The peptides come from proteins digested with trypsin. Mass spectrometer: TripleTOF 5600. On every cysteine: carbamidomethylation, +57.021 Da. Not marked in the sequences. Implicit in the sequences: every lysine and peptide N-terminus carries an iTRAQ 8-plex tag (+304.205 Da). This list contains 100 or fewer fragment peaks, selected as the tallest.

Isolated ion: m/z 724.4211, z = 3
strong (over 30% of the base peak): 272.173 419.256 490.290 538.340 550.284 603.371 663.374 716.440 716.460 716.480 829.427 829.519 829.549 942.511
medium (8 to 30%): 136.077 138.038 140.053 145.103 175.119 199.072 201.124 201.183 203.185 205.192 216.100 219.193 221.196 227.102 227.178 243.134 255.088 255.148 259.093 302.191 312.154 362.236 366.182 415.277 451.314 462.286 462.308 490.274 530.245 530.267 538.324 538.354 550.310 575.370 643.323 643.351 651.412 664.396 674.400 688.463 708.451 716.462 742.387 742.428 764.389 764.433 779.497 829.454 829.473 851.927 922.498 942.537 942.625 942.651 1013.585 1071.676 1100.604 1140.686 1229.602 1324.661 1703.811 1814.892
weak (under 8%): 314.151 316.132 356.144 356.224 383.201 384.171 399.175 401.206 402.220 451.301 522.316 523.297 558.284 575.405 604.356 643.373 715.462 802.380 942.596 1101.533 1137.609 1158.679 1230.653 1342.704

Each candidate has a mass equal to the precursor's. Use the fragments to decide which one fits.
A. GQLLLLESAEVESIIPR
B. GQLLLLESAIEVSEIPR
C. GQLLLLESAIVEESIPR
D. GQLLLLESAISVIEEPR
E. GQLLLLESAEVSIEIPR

Candidate D.

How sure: very high
Explained peaks:
  603.371 b3
  272.173 y2
  716.460 b4
  829.549 b5
  490.290 b2
  255.148 y2-NH3
  942.625 b6
  829.454 y7
  175.119 y1
  643.351 y5
  362.236 b1
  1100.604 y10
  530.267 y4
  1071.676 b7
  1140.686 b8-H2O
  942.537 y8
  401.206 LESA internal
  356.144 EEP internal
  383.201 y3-H2O
  1342.704 y12